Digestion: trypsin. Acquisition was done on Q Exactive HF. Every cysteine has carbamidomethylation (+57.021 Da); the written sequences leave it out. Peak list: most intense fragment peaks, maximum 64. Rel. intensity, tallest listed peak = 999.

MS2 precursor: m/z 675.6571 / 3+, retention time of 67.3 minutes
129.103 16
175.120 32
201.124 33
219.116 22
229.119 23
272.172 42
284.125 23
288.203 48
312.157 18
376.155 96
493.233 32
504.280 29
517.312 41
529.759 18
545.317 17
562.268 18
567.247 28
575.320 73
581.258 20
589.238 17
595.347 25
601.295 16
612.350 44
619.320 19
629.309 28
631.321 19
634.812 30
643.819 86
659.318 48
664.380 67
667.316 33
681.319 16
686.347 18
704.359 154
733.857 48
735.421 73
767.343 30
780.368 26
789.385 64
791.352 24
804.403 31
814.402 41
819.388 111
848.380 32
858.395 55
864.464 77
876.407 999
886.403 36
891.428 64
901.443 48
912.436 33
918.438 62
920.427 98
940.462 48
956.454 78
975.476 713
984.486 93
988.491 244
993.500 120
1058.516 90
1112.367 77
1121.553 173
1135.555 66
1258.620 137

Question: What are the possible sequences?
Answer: LADMQHAHQEEAFGALTR
Confidence: secure
Alternatives: none close

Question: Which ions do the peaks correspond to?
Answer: 175.120 y1, 517.312 y5, 664.380 y6, 735.421 y7, 864.464 y8, 993.500 y9, 1121.553 y10, 1258.620 y11, 733.857 y13 2+, 956.454 y17 2+, 767.343 b7, 581.258 b10 2+, 975.476 y9-H2O, 789.385 y14-NH3 2+, 886.403 b8-H2O
Looks chimeric with: DLM(ox)VGDEASELR, 2+, precursor 675.81. Ions: 229.119 b2, 288.203 y2, 376.155 b3, 504.280 y4, 575.320 y5, 704.359 y6, 819.388 y7, 876.407 y8